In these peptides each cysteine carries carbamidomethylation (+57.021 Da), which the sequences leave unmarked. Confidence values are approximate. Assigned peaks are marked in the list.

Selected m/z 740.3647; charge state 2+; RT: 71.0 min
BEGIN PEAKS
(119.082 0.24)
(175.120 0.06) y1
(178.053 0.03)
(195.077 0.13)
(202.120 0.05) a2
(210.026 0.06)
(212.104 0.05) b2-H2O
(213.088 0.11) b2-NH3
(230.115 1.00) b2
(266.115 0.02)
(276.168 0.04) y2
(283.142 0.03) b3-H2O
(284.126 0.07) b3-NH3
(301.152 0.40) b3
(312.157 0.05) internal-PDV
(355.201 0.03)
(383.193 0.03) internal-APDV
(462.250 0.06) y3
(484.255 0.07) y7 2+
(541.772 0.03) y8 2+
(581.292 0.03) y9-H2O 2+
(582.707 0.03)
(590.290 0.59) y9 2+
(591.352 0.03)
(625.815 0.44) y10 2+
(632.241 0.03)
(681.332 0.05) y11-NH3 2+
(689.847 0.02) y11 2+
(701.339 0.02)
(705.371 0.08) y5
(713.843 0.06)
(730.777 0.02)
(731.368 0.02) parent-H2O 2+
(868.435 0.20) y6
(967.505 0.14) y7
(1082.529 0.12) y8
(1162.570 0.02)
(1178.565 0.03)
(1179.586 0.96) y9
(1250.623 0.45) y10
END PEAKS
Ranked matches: {"TQAPDVYDKWTR": "99%"}
Molecular formula: C66H98N18O21 | Calculated monoisotopic mass: 1478.7154 Da | Matched intensity: 87% | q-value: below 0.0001 | Neutral mass: 1478.715 Da | Order not fixed by the main ion series: D8-K9

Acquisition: Proteolysis: trypsin. Instrument used: Q Exactive.